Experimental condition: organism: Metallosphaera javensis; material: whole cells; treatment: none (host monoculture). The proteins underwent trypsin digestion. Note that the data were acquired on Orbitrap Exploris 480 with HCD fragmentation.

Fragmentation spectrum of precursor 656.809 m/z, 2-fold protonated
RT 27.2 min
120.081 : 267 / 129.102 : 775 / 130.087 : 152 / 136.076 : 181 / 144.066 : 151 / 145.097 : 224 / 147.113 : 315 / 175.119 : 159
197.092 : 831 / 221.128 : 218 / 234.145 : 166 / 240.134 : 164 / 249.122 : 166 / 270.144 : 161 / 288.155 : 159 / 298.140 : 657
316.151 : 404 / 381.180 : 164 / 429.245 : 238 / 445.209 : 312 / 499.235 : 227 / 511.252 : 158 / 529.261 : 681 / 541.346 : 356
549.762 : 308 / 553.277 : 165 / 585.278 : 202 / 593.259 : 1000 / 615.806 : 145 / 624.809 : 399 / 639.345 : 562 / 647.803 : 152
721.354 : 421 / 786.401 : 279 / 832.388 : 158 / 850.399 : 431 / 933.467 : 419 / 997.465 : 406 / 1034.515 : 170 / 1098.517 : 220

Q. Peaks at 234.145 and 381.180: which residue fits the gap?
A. The residue mass of methionine (M) with oxidation is 147.035, which matches the gap of 147.035.

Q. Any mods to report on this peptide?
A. Yes. To be listed: acetylation on the N-terminus and oxidation on M9.

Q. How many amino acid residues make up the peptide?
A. 11 residues.

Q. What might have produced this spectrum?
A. [+42.0106]-TATFEKPDM[+15.9949]SK [0.99]

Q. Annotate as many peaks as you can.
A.
593.26	y5
197.09	b2-H2O
129.10	y1-H2O
529.26	y5-CH4SO
298.14	b3-H2O
850.40	y7
721.35	y6
933.47	y8-CH4SO
997.47	y8
316.15	b3
624.81	precursor-CH4SO^2
147.11	y1
445.21	b4-H2O
549.76	y9^2
786.40	y7-CH4SO
120.08	Imm-F
499.24	y8^2
1098.52	y9
221.13	internal TF-CO
585.28	y10^2
1034.52	y9-CH4SO
249.12	internal TF
234.15	y2
553.28	y10-CH4SO^2
381.18	y3
288.16	a3
832.39	y7-H2O
130.09	y1-NH3
647.80	precursor-H2O^2
144.07	b1

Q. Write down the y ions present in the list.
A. y1, y2, y3, y5, y6, y7, y8, y9 and y10.

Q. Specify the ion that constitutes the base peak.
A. The ion at m/z 593.259 is y5, corresponding to the last 5 residues (PDMSK), charge 1+.